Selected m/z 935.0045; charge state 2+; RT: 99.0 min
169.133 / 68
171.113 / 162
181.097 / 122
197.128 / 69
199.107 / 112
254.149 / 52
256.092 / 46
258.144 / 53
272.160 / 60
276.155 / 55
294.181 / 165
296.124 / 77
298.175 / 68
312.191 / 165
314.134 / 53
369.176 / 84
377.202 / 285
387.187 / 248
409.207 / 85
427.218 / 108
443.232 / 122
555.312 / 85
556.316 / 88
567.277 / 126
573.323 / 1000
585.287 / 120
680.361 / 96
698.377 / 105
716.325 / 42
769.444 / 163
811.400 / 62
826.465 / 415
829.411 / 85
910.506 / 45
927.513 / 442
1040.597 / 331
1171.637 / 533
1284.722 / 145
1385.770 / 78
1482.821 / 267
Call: IGTDPTIMLTGPVPVTEK
Match probability: 0.99
Modifications: none | Chemical formula: C83H141N19O27S | Precursor mass error: -1.1 ppm | Intensity explained: 97% | Backbone bonds with an ion: 13 of 17 | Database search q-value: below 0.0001 | Source protein: Acetyl-CoA acyltransferase/thiolase (SPO2918, Q5LPD0)
Peak identities:
169.133  internal-PV-CO
171.113  b2
181.097  internal-PT-H2O
197.128  internal-PV
199.107  internal-PT
254.149  b3-H2O
258.144  y2-H2O
272.160  b3
276.155  y2
294.181  internal-PVP
296.124  internal-TDP-H2O
298.175  internal-PVT
312.191  internal-PTI
314.134  internal-TDP
369.176  b4-H2O
377.202  y3
387.187  b4
427.218  internal-DPTI
443.232  internal-PTIM
555.312  y5-H2O
556.316  internal-PTIML
567.277  b6-H2O
573.323  y5
585.287  b6
680.361  b7-H2O
698.377  b7
769.444  y7
811.400  b8-H2O
826.465  y8
829.411  b8
927.513  y9
1040.597  y10
1171.637  y11
1284.722  y12
1385.770  y13
1482.821  y14

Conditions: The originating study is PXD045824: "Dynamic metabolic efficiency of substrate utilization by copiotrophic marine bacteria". Species in the dataset: Alteromonas macleodii and Ruegeria pomeroyi DSS-3. Conditions of this sample: strain: DSS-3; material: cells; medium: glucose + acetate. Proteolysis: trypsin. Instrument | Orbitrap Fusion.